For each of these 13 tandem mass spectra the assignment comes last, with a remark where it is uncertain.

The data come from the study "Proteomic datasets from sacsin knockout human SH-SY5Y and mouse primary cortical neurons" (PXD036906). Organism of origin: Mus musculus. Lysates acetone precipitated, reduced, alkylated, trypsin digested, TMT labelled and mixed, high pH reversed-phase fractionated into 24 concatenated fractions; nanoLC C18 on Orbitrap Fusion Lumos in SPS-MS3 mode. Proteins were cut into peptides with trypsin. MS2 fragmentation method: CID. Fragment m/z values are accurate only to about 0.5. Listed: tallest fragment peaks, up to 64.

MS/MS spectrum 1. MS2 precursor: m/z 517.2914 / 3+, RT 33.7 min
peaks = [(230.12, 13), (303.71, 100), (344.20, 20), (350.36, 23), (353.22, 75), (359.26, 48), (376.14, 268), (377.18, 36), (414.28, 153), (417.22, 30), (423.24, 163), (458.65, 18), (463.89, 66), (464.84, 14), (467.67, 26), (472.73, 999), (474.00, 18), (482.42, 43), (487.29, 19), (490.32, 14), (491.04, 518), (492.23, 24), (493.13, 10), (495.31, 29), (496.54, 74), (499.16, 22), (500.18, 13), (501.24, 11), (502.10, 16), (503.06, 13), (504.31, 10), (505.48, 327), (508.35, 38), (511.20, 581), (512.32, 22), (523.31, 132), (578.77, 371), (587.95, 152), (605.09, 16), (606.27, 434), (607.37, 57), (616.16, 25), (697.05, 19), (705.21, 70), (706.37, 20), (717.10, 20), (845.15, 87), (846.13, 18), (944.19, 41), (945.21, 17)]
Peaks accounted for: 303.71: y3^2, 353.22: y4^2, 376.14: y1, 377.18: y1+i, 414.28: b7-H2O^2, 417.22: y5^2, 423.24: b7^2, 467.67: y6^2, 472.73: b8^2, 505.48: y2, 511.20: precursor-H2O^3, 523.31: b9^2, 578.77: b10-H2O^2, 587.95: b10^2, 606.27: y3, 607.37: y3+i, 616.16: b5, 705.21: y4, 706.37: y4+i, 717.10: b6, 845.15: b7, 846.13: b7+i, 944.19: b8, 945.21: b8+i
Ranked matches: {"[TMT6plex]-SGGANTQVTEK[TMT6plex]": "confident, 99%"}
Monoisotopic mass: 1548.8513 Da
Error: +0.7 ppm
Explained intensity: 79%
Taxon: Mus musculus

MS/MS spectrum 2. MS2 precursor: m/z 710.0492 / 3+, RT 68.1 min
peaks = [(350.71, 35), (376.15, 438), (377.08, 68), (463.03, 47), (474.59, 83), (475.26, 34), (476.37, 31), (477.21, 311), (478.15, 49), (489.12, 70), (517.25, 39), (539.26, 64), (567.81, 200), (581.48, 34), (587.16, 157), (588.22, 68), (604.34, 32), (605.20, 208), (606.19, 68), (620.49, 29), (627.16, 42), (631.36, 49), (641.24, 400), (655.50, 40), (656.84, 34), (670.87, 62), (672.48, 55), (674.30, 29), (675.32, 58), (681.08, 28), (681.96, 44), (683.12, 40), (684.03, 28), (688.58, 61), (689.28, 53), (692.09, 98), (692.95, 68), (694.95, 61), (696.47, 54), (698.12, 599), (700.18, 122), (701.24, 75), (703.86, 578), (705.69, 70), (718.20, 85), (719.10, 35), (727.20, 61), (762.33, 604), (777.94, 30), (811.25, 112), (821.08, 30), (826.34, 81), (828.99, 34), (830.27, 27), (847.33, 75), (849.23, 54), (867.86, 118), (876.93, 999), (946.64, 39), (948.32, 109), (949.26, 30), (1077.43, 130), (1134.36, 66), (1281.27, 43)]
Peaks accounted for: 376.15: y1, 377.08: y1+i, 474.59: b7^2, 477.21: y2, 478.15: y2+i, 539.26: b8^2, 567.81: b9^2, 587.16: y3-H2O, 605.20: y3, 641.24: b10^2, 703.86: precursor-H2O^3, 705.69: b11^2, 718.20: y4, 719.10: y4+i, 762.33: b12^2 or y11^2, 826.34: b13^2, 847.33: y5, 849.23: b6, 867.86: b14-H2O^2, 876.93: b14^2, 948.32: b7, 949.26: b7+i, 1077.43: b8, 1134.36: b9
Ranked matches: {"[TMT6plex]-AYAADQVEGFELQTK[TMT6plex]": "confident, 99%"}
Monoisotopic mass: 2127.1254 Da
Error: +0.2 ppm
Explained intensity: 66%
Taxon: Mus musculus

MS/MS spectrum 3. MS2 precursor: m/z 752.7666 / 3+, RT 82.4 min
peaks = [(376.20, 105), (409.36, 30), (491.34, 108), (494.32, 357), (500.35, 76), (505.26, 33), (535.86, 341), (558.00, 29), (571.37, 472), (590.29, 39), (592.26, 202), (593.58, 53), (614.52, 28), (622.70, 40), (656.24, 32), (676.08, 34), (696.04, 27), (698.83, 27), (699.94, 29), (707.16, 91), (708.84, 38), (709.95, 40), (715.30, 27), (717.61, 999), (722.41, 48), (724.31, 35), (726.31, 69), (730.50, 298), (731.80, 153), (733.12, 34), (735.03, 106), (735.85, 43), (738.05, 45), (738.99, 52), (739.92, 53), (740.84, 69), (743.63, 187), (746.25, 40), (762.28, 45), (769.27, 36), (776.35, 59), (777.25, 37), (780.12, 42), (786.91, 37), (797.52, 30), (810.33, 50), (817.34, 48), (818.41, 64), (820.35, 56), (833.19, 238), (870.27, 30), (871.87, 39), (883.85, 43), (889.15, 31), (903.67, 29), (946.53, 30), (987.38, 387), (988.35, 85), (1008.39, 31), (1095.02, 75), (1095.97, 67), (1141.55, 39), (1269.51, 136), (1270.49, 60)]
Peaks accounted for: 376.20: y1, 494.32: y7^2, 505.26: y2, 535.86: b8^2, 571.37: b9^2, 592.26: y3, 656.24: b4, 762.28: y5, 769.27: b5, 776.35: b13^2, 833.19: b14^2, 987.38: y7, 988.35: y7+i, 1141.55: b9, 1269.51: b10, 1270.49: b10+i
Ranked matches: {"[TMT6plex]-VDLVLTEAAQPQGISEK[TMT6plex]": "confident, 99%"}
Monoisotopic mass: 2255.2779 Da
Error: +0.1 ppm
Explained intensity: 42%
Taxon: Mus musculus

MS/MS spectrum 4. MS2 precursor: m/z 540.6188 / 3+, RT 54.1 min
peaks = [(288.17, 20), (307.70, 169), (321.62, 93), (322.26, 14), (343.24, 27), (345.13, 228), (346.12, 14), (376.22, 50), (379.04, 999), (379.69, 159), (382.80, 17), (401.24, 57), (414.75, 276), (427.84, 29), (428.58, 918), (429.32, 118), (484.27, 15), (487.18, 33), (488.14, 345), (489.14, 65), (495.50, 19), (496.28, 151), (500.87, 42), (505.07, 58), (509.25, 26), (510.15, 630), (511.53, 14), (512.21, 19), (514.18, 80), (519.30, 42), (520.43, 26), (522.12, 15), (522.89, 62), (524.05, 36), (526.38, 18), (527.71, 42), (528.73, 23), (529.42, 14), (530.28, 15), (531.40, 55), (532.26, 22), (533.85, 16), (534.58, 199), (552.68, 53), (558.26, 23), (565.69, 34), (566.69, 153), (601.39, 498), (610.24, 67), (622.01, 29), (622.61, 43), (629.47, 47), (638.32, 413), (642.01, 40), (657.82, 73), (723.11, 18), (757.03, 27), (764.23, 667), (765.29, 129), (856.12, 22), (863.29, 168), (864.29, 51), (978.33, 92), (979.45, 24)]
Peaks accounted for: 321.62: b3^2, 345.13: b1, 379.04: b4^2, 401.24: y3, 428.58: b5^2, 488.14: y4, 489.14: y4+i, 505.07: b2, 510.15: b6^2, 534.58: precursor-H2O^3, 566.69: b7^2, 601.39: y5, 610.24: b8^2, 638.32: y10^2, 642.01: b3, 757.03: b4, 764.23: y6, 765.29: y6+i, 856.12: b5, 863.29: y7, 864.29: y7+i, 978.33: y8, 979.45: y8+i
Ranked matches: {"[TMT6plex]-DC[Carbamidomethyl]HDVYISLIR": "confident, 99%"}
Monoisotopic mass: 1618.8340 Da
Error: +0.3 ppm
Explained intensity: 75%
Taxon: Mus musculus

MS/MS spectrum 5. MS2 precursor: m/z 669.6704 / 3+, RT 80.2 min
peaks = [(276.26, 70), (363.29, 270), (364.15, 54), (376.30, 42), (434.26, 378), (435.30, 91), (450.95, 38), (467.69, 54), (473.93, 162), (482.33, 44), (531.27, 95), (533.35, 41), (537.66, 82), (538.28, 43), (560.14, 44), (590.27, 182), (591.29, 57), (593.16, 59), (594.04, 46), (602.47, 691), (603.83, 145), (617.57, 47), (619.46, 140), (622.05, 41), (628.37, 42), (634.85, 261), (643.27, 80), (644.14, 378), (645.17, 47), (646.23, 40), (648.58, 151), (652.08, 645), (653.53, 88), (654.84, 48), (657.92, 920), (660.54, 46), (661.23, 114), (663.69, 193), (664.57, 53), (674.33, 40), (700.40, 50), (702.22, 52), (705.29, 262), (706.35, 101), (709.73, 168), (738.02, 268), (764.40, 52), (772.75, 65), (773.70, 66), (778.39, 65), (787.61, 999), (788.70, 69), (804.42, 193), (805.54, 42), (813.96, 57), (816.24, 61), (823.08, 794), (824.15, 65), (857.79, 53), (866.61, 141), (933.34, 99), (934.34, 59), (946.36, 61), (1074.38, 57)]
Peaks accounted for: 276.26: y2, 363.29: y3, 364.15: y3+i, 434.26: y4, 435.30: y4+i, 473.93: b8^2, 531.27: y10^2, 533.35: y5, 537.66: b9^2, 590.27: y6, 591.29: y6+i, 602.47: b10^2, 652.08: b11^2, 653.53: y12^2, 663.69: precursor-H2O^3, 674.33: a6, 705.29: y7, 706.35: y7+i, 709.73: b12^2, 738.02: b13^2, 778.39: b14-H2O^2, 787.61: b14^2, 804.42: y8, 805.54: y8+i, 823.08: b15^2, 866.61: b16^2, 933.34: y9, 934.34: y9+i
Ranked matches: {"[TMT6plex]-AAGTDGPFQEVDGVASTR": "confident, 99%"}
Monoisotopic mass: 2005.9908 Da
Error: -0.7 ppm
Explained intensity: 64%
Taxon: Mus musculus

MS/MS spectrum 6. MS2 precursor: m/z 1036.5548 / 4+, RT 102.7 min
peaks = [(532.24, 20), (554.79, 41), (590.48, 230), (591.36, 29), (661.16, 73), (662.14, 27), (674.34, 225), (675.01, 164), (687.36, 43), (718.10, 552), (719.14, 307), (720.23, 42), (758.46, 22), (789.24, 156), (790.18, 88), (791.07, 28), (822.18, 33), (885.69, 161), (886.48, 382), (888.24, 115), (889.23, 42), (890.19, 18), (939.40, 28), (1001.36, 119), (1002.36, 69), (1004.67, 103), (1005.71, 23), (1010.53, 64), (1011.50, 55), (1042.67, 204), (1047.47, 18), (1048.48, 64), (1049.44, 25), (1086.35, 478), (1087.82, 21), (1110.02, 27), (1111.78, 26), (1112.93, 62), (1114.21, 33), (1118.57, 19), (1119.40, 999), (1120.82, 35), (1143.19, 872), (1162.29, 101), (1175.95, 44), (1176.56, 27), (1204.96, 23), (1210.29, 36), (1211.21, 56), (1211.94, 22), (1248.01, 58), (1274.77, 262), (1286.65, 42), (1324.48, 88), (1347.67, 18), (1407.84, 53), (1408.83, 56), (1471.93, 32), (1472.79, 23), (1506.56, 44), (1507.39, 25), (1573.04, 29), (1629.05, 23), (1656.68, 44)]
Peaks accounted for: 554.79: b7^2, 590.48: b8^2, 661.16: y5, 662.14: y5+i, 674.34: b10^2, 718.10: y6, 719.14: y6+i, 789.24: y7, 790.18: y7+i, 886.48: b14^2, 888.24: y8, 889.23: y8+i, 1001.36: y9, 1002.36: y9+i, 1347.67: b10, 1407.84: b25^2
Ranked matches: {"[TMT6plex]-RVEFVTFAPAPPTQPPEEPVGAPAVQSILVAGEEDIR": "fairly confident, 90%"}
Monoisotopic mass: 4142.1891 Da
Error: +0.2 ppm
Explained intensity: 34%
Taxon: Mus musculus

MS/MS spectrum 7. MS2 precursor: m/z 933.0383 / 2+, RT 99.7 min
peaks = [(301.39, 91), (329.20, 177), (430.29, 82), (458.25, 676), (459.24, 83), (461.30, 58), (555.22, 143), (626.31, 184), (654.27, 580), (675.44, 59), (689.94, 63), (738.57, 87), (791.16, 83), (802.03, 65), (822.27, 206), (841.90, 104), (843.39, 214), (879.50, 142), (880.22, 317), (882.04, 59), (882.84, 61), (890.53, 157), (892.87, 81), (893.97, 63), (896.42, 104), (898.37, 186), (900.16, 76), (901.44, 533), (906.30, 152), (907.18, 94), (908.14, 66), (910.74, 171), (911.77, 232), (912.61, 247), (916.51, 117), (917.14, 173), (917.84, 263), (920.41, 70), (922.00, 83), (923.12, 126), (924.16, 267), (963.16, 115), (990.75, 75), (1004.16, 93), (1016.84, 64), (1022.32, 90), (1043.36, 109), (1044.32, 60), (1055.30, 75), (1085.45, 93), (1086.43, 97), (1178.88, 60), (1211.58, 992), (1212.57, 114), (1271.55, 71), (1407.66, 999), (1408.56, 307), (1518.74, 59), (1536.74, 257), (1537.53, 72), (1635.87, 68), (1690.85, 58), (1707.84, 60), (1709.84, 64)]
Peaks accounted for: 329.20: b1, 430.29: a2, 458.25: b2, 459.24: b2+i, 461.30: y5, 555.22: b3, 626.31: a4, 654.27: b4, 675.44: y7, 822.27: b6, 843.39: y9, 924.16: precursor-H2O^2, 1043.36: y11, 1044.32: y11+i, 1211.58: y13, 1212.57: y13+i, 1407.66: y15, 1408.56: y15+i, 1518.74: y16-H2O, 1536.74: y16, 1690.85: b16
Ranked matches: {"[TMT6plex]-VEPVPAISPATLGAASR": "confident, 99%"}
Monoisotopic mass: 1864.0621 Da
Error: -0.0 ppm
Explained intensity: 52%
Taxon: Mus musculus

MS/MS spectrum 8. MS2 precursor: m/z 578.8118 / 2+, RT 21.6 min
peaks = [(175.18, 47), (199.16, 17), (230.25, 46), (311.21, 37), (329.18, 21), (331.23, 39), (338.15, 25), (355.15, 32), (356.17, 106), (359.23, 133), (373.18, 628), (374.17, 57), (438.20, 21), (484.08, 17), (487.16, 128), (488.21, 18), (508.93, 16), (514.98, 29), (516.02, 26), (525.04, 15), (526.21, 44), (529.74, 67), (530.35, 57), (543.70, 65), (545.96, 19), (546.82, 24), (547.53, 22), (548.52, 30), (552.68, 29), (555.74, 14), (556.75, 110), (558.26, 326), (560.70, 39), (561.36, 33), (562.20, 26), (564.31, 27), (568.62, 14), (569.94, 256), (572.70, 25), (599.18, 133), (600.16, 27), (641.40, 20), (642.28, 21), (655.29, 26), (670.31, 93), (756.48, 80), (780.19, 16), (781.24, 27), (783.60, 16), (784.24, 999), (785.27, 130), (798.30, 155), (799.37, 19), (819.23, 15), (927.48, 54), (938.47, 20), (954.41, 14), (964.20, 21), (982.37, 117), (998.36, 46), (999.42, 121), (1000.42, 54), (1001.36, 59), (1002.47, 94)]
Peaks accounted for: 175.18: y1, 331.23: a1, 355.15: y3-H2O, 356.17: y3-NH3, 359.23: b1, 373.18: y3, 374.17: y3+i, 487.16: b2, 488.21: b2+i, 530.35: a3, 558.26: b3, 569.94: precursor-H2O^2, 599.18: y5, 600.16: y5+i, 655.29: b4, 670.31: y6, 781.24: y7-NH3, 784.24: b5, 785.27: b5+i, 798.30: y7, 799.37: y7+i, 982.37: b7
Ranked matches: {"[TMT6plex]-EQAPEPTR": "confident, 99%"}
Monoisotopic mass: 1155.6087 Da
Error: +0.3 ppm
Explained intensity: 70%
Taxon: Mus musculus

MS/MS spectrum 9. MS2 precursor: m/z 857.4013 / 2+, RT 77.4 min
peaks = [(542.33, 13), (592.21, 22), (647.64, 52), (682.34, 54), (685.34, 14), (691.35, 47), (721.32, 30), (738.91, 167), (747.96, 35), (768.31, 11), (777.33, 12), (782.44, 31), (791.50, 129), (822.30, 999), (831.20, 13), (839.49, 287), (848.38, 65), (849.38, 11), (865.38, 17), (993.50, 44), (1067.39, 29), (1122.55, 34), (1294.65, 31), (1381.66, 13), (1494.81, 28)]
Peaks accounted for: 542.33: b3, 592.21: y6, 685.34: b4-NH3, 721.32: y7, 865.38: b5, 993.50: b6, 1122.55: b7, 1294.65: b9, 1381.66: b10, 1494.81: b11
Ranked matches: {"[TMT6plex]-LAQC[Carbamidomethyl]YQEGDSLSN": "fairly confident, 90%"}
Monoisotopic mass: 1712.7879 Da
Error: +0.1 ppm
Explained intensity: 11%
Taxon: Mus musculus

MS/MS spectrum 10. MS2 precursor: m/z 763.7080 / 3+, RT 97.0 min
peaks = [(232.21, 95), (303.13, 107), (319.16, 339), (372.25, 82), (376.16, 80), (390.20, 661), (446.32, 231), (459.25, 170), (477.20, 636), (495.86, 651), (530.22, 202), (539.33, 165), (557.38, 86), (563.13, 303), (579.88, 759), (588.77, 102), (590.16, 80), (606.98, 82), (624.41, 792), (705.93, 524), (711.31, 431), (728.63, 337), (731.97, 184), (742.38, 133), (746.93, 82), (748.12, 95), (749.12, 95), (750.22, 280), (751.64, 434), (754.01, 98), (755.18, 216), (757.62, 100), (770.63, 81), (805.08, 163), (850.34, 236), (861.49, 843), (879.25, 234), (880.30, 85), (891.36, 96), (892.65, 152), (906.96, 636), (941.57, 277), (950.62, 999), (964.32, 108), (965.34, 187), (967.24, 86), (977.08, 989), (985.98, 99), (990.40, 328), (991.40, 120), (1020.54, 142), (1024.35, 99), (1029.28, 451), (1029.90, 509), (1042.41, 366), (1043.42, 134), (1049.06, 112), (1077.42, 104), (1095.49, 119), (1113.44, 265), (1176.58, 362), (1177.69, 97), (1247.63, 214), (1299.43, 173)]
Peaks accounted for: 232.21: y2, 303.13: a1, 319.16: y3, 376.16: y7^2, 390.20: y4, 446.32: b6^2, 459.25: y5-H2O, 477.20: y5, 495.86: b7^2, 557.38: y10^2, 579.88: b9-H2O^2, 588.77: b9^2, 590.16: y6, 606.98: y11^2, 624.41: b10^2, 705.93: b11^2, 750.22: y7, 757.62: precursor-H2O^3, 770.63: b12^2, 850.34: b13^2, 879.25: y8, 880.30: y8+i, 891.36: b6, 906.96: b14^2, 941.57: b15-H2O^2, 950.62: b15^2, 977.08: b16-H2O^2, 985.98: b16^2, 990.40: b7, 991.40: b7+i, 1020.54: b17-H2O^2, 1029.90: b17^2, 1042.41: y9, 1043.42: y9+i, 1049.06: b18-H2O^2, 1077.42: b8, 1113.44: y10, 1176.58: b9, 1177.69: b9+i, 1247.63: b10, 1299.43: y12
Ranked matches: {"[TMT6plex]-TAFNNNVSVAYEC[Carbamidomethyl]LSASGR": "confident, 99%"}
Monoisotopic mass: 2288.1058 Da
Error: -1.6 ppm
Explained intensity: 71%
Taxon: Mus musculus

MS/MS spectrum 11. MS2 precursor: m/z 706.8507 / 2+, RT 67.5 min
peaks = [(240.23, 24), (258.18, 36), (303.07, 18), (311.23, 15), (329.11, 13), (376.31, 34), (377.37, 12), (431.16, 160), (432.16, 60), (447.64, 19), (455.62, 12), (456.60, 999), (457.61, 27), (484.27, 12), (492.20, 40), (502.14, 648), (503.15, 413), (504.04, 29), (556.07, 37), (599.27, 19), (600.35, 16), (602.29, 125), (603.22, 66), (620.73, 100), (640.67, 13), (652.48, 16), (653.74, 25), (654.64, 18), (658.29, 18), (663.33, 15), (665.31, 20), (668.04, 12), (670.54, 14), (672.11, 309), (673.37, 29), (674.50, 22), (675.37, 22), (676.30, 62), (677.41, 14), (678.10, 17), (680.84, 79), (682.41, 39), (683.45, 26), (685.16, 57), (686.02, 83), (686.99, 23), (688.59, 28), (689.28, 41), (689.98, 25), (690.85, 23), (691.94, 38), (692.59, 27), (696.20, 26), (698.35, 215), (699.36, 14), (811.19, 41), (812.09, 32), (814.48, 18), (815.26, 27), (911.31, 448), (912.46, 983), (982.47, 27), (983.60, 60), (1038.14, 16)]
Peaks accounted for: 376.31: y1, 377.37: y1+i, 431.16: b3, 432.16: b3+i, 456.60: y6^2, 502.14: b4, 602.29: y3, 603.22: y3+i, 620.73: y9^2, 696.20: b6, 811.19: b7, 911.31: y6, 982.47: y7
Ranked matches: {"[Acetyl]-MEQAPPDPEK[TMT6plex]": "confident, 99%"}
Monoisotopic mass: 1411.6856 Da
Error: +0.9 ppm
Explained intensity: 46%
Taxon: Mus musculus

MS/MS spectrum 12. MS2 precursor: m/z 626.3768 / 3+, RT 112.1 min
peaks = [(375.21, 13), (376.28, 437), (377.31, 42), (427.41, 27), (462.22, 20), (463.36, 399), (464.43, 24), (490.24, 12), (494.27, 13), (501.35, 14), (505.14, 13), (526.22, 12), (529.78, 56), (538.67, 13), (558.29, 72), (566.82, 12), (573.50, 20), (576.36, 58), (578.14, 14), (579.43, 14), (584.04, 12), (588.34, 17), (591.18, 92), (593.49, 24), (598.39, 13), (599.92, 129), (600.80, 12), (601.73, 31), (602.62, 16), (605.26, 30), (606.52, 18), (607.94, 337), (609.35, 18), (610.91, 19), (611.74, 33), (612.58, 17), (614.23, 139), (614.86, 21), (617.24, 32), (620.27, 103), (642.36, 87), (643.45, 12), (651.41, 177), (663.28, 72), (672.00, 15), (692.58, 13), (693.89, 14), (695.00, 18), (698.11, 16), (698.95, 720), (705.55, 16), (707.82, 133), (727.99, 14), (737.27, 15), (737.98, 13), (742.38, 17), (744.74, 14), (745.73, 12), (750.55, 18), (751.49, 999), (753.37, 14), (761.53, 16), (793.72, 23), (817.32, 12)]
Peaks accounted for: 376.28: y1, 377.31: y1+i, 463.36: y2, 464.43: y2+i, 529.78: b8^2, 576.36: y3, 607.94: b10^2, 620.27: precursor-H2O^3, 642.36: b11-H2O^2, 651.41: b11^2, 663.28: y4, 698.95: b12-H2O^2, 707.82: b12^2, 751.49: b13^2
Ranked matches: {"[TMT6plex]-SLPVDVFAGVSLSK[TMT6plex]": "fairly confident, 90%"}
Monoisotopic mass: 1876.1075 Da
Error: +0.5 ppm
Explained intensity: 75%
Taxon: Mus musculus

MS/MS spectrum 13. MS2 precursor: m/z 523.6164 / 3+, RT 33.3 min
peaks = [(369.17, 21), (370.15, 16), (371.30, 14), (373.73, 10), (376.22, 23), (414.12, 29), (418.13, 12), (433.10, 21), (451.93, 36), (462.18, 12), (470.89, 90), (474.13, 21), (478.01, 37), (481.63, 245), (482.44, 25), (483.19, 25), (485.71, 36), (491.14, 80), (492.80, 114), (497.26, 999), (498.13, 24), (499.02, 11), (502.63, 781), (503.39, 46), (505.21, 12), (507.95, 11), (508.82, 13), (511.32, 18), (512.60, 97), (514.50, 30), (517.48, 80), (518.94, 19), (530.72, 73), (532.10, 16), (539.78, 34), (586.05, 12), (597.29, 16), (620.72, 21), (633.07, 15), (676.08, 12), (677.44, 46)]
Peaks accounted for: 376.22: y1, 491.14: y2, 497.26: y7^2, 539.78: b8^2
Ranked matches: {"[TMT6plex]-QSMSSQSLDK[TMT6plex]": "leaning, 75%"}